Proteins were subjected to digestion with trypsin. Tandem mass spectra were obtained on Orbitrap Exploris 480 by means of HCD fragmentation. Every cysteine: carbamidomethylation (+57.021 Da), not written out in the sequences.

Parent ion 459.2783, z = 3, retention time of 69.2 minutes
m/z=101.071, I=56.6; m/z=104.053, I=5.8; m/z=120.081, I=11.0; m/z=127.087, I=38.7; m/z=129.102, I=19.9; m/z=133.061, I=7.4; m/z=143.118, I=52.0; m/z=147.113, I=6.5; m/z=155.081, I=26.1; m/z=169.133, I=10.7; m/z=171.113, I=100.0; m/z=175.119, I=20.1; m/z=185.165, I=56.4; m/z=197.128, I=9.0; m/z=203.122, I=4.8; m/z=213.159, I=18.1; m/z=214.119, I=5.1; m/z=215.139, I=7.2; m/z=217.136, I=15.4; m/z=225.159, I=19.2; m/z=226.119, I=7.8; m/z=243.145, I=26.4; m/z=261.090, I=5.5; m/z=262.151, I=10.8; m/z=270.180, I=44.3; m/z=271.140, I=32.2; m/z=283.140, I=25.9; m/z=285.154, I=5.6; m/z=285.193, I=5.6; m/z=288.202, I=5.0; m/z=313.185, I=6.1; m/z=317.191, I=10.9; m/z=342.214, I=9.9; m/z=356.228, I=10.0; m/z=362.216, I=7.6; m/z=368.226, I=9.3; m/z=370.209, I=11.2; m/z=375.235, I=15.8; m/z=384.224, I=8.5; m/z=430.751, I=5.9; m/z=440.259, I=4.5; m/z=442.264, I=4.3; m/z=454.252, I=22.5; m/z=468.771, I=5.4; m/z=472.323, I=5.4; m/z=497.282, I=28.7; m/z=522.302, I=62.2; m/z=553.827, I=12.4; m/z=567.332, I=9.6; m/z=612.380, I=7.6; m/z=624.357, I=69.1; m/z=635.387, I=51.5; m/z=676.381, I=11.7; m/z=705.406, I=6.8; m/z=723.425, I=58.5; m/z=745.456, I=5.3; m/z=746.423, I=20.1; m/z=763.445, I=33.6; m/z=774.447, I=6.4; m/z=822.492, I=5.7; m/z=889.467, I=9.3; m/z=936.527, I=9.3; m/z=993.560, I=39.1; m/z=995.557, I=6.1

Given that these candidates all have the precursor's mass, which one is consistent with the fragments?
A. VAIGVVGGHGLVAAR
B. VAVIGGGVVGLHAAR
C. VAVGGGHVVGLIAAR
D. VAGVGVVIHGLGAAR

B fits best. How many b and y ions match? 7 for A, 15 for B, 6 for C and 4 for D.

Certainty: 0.99
Fragment assignments: 143.118 (a(2)) | 171.113 (b(2)) | 175.119 (y(1)) | 185.165 (int(VI-CO)) | 213.159 (int(VI)) | 214.119 (int(GGV)) | 270.180 (b(3)) | 271.140 (int(GGGV)) | 285.154 (int(IGGG)) | 313.185 (int(GGVV)) | 317.191 (y(3)) | 362.216 (y(7)++) | 440.259 (y(9)++) | 454.252 (y(4)) | 468.771 (y(10)++) | 497.282 (y(11)++) | 553.827 (y(12)++) | 567.332 (y(5)) | 624.357 (y(6)) | 635.387 (b(8)-H2O) | 723.425 (y(7)) | 822.492 (y(8)) | 993.560 (y(11))
Likely also present: GPQIFLSR [z=2] - 155.081 (b(2)) | 262.151 (y(2)) | 283.140 (b(3)) | 375.235 (y(3)) | 522.302 (y(4)) | 763.445 (y(6))